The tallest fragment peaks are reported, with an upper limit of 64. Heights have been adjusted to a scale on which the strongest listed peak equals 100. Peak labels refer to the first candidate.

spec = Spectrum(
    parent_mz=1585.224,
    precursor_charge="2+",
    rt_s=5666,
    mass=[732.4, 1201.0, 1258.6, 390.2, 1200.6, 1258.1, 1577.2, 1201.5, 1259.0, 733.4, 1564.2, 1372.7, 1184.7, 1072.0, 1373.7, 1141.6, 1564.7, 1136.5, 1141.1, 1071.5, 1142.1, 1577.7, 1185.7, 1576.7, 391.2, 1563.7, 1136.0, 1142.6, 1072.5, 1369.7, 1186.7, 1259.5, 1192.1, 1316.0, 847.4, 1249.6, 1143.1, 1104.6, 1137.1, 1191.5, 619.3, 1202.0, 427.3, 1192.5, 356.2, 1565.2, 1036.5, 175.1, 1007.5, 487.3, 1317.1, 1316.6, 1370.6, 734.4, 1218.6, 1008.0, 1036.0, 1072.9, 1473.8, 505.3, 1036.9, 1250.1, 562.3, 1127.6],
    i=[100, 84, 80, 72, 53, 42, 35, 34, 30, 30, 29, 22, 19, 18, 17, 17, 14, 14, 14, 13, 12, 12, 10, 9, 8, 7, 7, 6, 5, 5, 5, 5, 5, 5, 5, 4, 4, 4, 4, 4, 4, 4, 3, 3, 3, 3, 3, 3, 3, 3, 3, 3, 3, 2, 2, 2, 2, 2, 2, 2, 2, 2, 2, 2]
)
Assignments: {"175.1": "y1", "390.2": "y4", "505.3": "y5", "562.3": "y6", "619.3": "y7", "732.4": "y8", "847.4": "y9", "1104.6": "y12", "1218.6": "y13", "1372.7": "y15", "1007.5": "y21^2", "1036.0": "y22^2", "1072.0": "y23^2", "1136.0": "y24^2", "1201.0": "y25^2", "1258.1": "y26^2", "356.2": "b3", "427.3": "b4", "1369.7": "b13", "487.3": "y5-H2O", "391.2": "y4 iso1", "733.4": "y8 iso1", "1370.6": "b13 iso1", "1373.7": "y15 iso1"}
Ranked matches:
- [+43.0058]-LQAALDDEEAGGRPAMEPGNGSLDLGGDSAGR	possible, 50%
Precursor neutral mass: 3168.433 Da

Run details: The biological material was derived from Homo sapiens. Enzyme used for proteolysis: trypsin. Acquired on Orbitrap Fusion Lumos with HCD. Low-resolution MS/MS; allow 0.5 m/z on fragment masses.